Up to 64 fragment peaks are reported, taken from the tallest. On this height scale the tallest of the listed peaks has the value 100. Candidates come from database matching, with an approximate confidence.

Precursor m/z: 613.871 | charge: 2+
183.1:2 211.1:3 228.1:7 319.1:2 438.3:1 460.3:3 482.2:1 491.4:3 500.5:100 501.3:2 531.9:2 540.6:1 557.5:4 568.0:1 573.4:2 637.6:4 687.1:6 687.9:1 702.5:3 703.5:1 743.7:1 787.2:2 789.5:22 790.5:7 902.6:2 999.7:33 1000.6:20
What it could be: {"LNPISEITIVK": "firm"}
Elemental formula: C56H99N13O17; Explained intensity: 88%; Bonds covered: 7 of 10; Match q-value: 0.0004; Source protein: P110 membrane protein (p110, Q600G1); Protein positions: 831-841; Taxon: Mesomycoplasma hyopneumoniae; Precursor neutral mass: 1225.727 Da; Order not fixed by the main ion series: T8-K11
Annotated peaks: b2-NH3 at 211.1, b2 at 228.1, b4 at 438.3, y4 at 460.3, y9^2 at 500.5, y10^2 at 557.5, y5 at 573.4, y6 at 702.5, y6 M+1 at 703.5, y7 at 789.5, y7 M+1 at 790.5, y8 at 902.6, y9 at 999.7, y9 M+1 at 1000.6

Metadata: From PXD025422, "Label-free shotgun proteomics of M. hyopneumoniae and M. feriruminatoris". Species in the dataset: Mesomycoplasma hyopneumoniae 232 and Mycoplasma feriruminatoris. Sample details: strain: 232; material: cells; medium: Hayflick medium without glucose with 0.5% sodium pyruvate; time: 48 h growth. Cleavage enzyme: trypsin. Instrument: LTQ Orbitrap Velos (fragmentation by CID). Expect fragment mass errors of up to 0.5 m/z.